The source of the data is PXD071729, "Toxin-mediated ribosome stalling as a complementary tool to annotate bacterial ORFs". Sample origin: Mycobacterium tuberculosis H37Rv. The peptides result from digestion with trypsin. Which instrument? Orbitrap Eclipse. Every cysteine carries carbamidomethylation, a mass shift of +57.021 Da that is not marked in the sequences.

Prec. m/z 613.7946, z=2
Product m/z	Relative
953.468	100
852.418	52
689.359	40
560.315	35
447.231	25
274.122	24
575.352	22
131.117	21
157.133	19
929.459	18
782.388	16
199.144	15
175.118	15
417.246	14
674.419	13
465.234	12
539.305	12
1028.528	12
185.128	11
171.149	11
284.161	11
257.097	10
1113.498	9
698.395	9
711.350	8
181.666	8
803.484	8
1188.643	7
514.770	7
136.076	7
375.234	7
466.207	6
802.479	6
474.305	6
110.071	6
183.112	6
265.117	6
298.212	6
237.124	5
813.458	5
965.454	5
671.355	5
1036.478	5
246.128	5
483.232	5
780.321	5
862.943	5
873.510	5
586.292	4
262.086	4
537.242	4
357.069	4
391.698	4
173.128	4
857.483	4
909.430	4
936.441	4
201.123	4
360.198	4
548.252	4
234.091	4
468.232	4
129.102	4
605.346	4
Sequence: LCTYEISNAR (99%)
Calculated monoisotopic mass: 1225.5761 Da
Error: -1.2 ppm
Share of listed intensity explained: 49%
Bond coverage: 8 of 9
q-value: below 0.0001
Protein: Conserved protein (Rv0552, O06418)
Protein's organism: Mycobacterium tuberculosis
Peak identities:
175.118,y(1)
360.198,y(3)
447.231,y(4)
560.315,y(5)
689.359,y(6)
852.418,y(7)
953.468,y(8)
1113.498,y(9)
274.122,b(2)
936.441,y(8)-NH3
468.232,y(8)-H2O(2+)
548.252,y(9)-H2O(2+)
246.128,a(2)
173.128,IS-CO internal
183.112,IS-H2O internal
201.123,IS internal
234.091,CT-CO internal
237.124,TY-CO internal
262.086,CT internal
265.117,TY internal
136.076,Imm-Y
Further peaks fit a co-eluting peptide: LAAGEHAGQEAQVTVTVR (3+), giving b(2) 185.128, y(3) 375.234, y(4) 474.305, y(5) 575.352, y(6) 674.419, y(7) 802.479, y(8) 873.510